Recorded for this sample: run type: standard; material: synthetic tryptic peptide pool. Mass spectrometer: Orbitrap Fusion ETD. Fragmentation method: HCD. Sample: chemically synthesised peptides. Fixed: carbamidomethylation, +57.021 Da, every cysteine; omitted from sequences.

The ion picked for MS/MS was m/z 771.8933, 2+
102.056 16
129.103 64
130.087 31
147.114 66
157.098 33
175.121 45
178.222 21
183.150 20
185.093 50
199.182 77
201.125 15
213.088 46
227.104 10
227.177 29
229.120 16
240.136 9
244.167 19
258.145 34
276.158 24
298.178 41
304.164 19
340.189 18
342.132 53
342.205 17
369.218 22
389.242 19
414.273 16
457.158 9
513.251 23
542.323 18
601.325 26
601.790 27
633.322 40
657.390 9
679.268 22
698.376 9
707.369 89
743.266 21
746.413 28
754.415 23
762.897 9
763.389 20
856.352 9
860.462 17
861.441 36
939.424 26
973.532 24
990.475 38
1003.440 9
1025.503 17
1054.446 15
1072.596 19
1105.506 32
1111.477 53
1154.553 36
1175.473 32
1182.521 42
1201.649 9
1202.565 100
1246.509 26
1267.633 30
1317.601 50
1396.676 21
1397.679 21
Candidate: (ac)-SPDEVLREGELEK
Reliability: likely, 80%
Ion assignments:
y1: 147.114
y2: 276.158
y3: 389.242
y7: 860.462
y8: 973.532
y9: 1072.596
y10: 1201.649
y10^2: 601.325
y12^2: 707.369
b2: 227.104
b3: 342.132
b9: 1025.503
b9^2: 513.251
b10: 1154.553
b11: 1267.633
b12: 1396.676
y1-H2O: 129.103
y1-NH3: 130.087
y2-H2O: 258.145
y12-H2O^2: 698.376
a1: 102.056
p-H2O^2: 762.897
p-NH3^2: 763.389
internal-EVL: 342.205
b12 iso1: 1397.679